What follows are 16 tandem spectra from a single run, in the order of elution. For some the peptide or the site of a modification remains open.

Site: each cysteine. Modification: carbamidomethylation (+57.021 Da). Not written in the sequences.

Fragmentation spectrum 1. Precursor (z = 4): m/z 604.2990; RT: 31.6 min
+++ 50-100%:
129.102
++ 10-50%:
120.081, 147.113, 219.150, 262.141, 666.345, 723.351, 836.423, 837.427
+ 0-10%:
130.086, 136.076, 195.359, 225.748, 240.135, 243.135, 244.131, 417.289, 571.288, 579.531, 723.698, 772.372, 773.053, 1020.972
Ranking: not identified

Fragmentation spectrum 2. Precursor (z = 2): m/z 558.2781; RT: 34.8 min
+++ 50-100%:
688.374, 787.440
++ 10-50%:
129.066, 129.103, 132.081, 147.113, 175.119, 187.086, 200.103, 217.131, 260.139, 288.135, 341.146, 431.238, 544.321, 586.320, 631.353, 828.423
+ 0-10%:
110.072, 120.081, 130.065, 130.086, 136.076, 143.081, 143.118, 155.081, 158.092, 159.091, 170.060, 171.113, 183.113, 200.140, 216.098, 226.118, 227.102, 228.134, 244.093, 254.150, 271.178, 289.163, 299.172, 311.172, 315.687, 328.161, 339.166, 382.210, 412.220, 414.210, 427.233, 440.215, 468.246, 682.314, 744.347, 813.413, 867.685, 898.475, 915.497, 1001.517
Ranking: no confident match

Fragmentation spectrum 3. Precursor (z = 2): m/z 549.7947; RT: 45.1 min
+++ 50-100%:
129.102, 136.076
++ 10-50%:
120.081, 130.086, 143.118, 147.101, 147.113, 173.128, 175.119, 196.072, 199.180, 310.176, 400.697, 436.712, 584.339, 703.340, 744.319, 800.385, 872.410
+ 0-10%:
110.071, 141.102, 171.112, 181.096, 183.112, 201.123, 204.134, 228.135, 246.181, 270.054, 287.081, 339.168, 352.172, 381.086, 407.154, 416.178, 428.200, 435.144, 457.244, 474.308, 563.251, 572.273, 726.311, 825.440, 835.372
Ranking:
  LLKGDDFYK - very strong, 98%
Share of listed intensity explained: 63%
Bonds covered: 6 of 8
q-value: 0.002
Source protein: ER membrane protein complex subunit 10 (A0A3Q7G0C5)
Annotated peaks:
ion	m/z
y1	147.11
y2	310.18
y3	457.24
y4	572.27
y6	744.32
y7	872.41
y7(2+)	436.71
y1-H2O	129.10
y1-NH3	130.09
y6-H2O	726.31
y7-NH3(2+)	428.20
a2	199.18
KGDD internal	416.18
imm F	120.08
imm Y	136.08

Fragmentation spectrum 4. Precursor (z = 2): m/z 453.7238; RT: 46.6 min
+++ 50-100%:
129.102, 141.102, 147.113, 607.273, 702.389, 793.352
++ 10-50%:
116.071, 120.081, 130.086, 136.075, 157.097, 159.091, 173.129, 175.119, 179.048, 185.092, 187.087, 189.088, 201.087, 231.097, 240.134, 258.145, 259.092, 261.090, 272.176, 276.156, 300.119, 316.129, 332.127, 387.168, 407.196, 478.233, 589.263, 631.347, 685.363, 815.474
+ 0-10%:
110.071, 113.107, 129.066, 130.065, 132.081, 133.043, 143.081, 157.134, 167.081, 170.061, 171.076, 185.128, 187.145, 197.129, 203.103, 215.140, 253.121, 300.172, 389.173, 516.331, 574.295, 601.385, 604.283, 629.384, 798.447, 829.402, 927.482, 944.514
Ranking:
  IWEAMEK - very strong, 99%
Share of listed intensity explained: 43%
Bonds covered: 6 of 6
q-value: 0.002
Source protein: NADP-dependent oxidoreductase domain-containing protein (LOC101256514, A0A3Q7I069)
Annotated peaks:
ion	m/z
y1	147.11
y2	276.16
y3	407.20
y4	478.23
y5	607.27
y6	793.35
b2	300.17
y1-H2O	129.10
y1-NH3	130.09
y2-H2O	258.15
y5-H2O	589.26
a2	272.18
EAM internal	332.13
WEA internal	387.17
imm W	159.09

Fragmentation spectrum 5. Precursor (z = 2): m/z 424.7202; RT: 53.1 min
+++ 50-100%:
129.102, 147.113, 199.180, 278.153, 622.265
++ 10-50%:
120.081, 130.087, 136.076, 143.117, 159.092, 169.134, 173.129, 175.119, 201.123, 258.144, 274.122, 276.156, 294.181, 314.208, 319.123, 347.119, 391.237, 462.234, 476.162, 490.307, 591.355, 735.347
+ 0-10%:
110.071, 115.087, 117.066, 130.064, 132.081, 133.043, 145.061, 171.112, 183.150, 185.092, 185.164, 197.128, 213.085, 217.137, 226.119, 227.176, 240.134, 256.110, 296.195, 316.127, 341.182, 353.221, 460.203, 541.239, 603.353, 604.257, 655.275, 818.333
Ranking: unassigned

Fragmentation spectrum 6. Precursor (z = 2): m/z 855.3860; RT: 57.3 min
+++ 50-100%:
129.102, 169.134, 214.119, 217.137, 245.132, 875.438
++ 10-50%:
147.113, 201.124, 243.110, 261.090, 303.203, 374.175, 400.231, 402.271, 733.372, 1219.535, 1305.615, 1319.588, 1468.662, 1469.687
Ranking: no reliable match

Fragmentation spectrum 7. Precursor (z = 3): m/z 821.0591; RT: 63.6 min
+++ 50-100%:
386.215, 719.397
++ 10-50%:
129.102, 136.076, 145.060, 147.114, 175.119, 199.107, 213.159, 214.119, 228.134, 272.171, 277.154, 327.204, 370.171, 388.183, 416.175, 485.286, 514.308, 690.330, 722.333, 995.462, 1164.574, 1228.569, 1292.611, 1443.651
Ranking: unidentified

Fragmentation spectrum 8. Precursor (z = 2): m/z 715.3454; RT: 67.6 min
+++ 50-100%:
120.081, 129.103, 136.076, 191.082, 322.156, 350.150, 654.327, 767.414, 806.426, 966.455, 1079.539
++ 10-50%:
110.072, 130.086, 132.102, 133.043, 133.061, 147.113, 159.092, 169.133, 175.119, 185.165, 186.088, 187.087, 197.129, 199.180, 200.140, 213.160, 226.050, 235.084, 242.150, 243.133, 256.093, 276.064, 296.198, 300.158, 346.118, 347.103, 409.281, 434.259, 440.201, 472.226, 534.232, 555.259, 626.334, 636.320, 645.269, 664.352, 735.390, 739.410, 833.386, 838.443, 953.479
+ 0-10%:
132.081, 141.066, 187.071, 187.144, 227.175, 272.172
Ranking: no reliable match

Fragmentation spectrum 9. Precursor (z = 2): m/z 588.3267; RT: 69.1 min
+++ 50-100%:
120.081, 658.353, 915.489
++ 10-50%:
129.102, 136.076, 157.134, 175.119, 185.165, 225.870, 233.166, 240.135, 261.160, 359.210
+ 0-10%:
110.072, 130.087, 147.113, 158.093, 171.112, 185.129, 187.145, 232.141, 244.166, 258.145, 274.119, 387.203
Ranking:
  LFGSIPESIGR - moderate, 75%
Annotated peaks:
ion	m/z
y1	175.12
y2	232.14
y6	658.35
y9	915.49
b2	261.16
y1-NH3	158.09
b4-H2O	387.20
a2	233.17
IG internal	171.11
GSI-H2O internal	240.14
GSI internal	258.15
imm F	120.08

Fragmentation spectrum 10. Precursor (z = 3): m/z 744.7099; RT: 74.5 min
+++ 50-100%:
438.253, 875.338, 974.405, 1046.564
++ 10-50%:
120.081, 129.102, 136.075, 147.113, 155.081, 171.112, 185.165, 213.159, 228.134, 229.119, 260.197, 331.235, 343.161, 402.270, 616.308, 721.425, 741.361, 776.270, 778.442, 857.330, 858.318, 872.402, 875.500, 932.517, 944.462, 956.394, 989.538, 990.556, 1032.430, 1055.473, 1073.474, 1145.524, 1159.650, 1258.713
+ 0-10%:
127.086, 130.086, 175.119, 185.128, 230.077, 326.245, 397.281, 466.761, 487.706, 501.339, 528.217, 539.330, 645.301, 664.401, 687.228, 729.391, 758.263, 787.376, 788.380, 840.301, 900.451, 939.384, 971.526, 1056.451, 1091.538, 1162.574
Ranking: no confident match

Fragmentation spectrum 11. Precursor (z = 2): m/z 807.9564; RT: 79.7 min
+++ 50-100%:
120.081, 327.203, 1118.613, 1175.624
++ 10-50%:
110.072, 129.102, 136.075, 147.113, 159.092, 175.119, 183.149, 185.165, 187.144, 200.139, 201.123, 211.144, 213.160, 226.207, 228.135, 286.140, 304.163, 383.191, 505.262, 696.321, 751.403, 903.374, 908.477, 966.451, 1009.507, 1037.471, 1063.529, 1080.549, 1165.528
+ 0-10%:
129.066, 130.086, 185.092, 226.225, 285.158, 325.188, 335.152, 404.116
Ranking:
  VLNIGPLVISSSSSNK - strong, 90%
Share of listed intensity explained: 57%
Bonds covered: 7 of 15
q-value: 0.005
Source protein: Glycosyltransferase (LOC101260093, A0A3Q7IMM2)
Annotated peaks:
ion	m/z
y1	147.11
y7	696.32
y9	908.48
y11	1118.61
y12	1175.62
b2	213.16
b3	327.20
y1-H2O	129.10
y1-NH3	130.09
a2	185.17
PL-CO internal	183.15
LN-CO internal	200.14
IS internal	201.12
PL internal	211.14
LN internal	228.14
NIG internal	285.16

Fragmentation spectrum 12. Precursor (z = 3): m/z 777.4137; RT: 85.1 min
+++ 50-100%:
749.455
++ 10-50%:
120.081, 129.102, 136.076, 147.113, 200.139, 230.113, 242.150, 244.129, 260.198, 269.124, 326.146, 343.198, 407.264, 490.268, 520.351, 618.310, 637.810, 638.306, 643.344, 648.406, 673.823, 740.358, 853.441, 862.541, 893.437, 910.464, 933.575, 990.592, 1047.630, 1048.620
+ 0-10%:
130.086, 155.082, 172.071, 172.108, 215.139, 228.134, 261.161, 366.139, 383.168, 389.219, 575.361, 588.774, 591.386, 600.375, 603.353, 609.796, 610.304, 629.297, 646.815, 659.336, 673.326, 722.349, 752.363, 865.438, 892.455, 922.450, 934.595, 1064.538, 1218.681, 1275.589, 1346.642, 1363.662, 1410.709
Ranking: unassigned

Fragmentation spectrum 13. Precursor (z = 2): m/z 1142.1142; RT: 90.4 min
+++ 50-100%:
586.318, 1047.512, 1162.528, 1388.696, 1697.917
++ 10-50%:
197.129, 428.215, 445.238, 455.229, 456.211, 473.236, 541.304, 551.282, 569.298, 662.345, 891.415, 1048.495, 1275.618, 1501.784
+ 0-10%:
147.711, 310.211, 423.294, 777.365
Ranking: no confident match

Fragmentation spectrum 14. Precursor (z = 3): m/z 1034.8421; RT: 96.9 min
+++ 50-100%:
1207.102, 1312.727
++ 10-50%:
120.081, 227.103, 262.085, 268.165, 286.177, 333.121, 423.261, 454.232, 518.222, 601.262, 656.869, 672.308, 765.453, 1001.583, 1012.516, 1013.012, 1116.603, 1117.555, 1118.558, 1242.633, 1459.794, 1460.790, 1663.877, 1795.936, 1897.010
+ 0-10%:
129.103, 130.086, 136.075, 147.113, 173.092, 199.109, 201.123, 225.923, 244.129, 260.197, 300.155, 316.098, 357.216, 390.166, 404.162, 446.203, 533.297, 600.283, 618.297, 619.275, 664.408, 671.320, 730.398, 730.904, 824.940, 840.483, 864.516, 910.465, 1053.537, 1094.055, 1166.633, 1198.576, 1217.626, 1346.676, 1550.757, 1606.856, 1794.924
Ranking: not identified

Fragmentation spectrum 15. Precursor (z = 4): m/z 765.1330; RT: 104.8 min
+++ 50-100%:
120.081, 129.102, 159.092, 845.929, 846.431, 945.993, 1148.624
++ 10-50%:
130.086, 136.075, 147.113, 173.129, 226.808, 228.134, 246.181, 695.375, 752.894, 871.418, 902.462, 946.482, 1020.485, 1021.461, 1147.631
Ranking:
  LKDYGQEDAFSLWDELSSEEKDLLVK - strong, 90%
Share of listed intensity explained: 77%
Bonds covered: 8 of 25
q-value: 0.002
Source protein: UDP-N-acetylglucosamine pyrophosphorylase (LOC101262173, A0A3Q7F0V0)
Annotated peaks:
ion	m/z
y1	147.11
y2	246.18
y10	1147.63
y12(2+)	695.38
y13(2+)	752.89
y14(2+)	845.93
y15(2+)	902.46
y16(2+)	945.99
y1-H2O	129.10
y1-NH3	130.09
imm F	120.08
imm Y	136.08
imm W	159.09
y14(2+) isotope	846.43

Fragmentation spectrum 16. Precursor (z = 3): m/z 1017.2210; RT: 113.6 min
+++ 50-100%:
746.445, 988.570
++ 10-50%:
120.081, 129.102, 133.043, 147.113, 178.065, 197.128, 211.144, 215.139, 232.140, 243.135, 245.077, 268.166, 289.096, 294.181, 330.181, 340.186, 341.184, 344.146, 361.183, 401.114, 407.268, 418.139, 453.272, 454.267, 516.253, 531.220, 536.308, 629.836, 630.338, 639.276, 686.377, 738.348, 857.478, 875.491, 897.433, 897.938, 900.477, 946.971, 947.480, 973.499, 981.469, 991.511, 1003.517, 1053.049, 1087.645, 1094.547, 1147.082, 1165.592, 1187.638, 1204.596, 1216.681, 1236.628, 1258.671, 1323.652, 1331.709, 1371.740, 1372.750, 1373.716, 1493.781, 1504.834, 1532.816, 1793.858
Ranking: unknown
Several fragments fit a peptide of similar m/z: CQELIDGMVLVANDGISAAIKDVYDEGR [z=3] - y2 232.14, b2 289.10, y3 361.18, b3 418.14, b4 531.22, y5 639.28, y8 981.47, y9 1094.55, y10 1165.59, y11 1236.63, y12 1323.65, y17 1793.86

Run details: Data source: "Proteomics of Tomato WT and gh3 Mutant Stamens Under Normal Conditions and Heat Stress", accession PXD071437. Source species: Solanum lycopersicum. Stamens ground, lysed in SDT buffer, FASP tryptic digestion, nano-UPLC coupled to Q Exactive Plus orbitrap mass spectrometer. Sample conditions: strain: Micro-Tom; material: stamens from 10 mm floral buds. Digested with trypsin.